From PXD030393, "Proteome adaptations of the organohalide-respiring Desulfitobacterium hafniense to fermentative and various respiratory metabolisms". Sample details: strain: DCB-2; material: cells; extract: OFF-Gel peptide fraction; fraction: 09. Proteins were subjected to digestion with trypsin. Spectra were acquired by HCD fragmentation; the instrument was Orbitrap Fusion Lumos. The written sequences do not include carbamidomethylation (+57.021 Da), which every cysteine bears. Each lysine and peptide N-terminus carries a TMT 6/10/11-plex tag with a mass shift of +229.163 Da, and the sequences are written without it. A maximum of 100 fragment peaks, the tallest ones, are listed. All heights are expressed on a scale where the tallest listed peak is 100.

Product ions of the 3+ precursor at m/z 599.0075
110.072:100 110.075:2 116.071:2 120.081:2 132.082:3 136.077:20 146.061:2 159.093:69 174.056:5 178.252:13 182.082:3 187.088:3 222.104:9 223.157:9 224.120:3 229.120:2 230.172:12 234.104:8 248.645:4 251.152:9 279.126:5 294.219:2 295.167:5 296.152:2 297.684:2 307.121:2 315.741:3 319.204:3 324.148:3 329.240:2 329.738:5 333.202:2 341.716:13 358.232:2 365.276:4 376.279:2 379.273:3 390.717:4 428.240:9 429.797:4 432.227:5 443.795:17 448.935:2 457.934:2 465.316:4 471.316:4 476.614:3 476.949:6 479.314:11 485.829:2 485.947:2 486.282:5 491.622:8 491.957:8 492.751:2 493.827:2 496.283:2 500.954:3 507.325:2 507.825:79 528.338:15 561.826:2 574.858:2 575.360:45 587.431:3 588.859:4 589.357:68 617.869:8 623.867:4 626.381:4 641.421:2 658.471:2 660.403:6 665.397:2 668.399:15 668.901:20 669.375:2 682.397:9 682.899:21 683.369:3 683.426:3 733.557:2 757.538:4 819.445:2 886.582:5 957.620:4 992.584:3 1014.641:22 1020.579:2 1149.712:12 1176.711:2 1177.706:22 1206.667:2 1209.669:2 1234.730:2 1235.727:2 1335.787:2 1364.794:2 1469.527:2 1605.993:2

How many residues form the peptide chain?
Its length is 11 residues.

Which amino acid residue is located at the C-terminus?
Tyrosine, i.e. Y.

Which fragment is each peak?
{"imm. H": 110.07, "imm. Y": 136.08, "imm. W": 159.09, "y1": 182.08, "HL-CO internal": 223.16, "VE internal": 229.12, "intact tag": 230.17, "HL internal": 251.15, "b1(2+)": 294.22, "y2": 295.17, "WH-CO internal": 296.15, "WH internal": 324.15, "b2(2+)": 329.74, "b3(2+)": 379.27, "y3": 432.23, "b4(2+)": 443.80, "b5(2+)": 479.31, "b6(2+)": 507.83, "b1": 587.43, "b7(2+)": 589.36, "b2": 658.47, "b8(2+)": 682.40, "b3": 757.54, "b4": 886.58, "b5": 957.62, "b6": 1014.64, "a7": 1149.71, "b7": 1177.71}

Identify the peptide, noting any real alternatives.
- KAVEAGYWHLY (almost certain, 99%)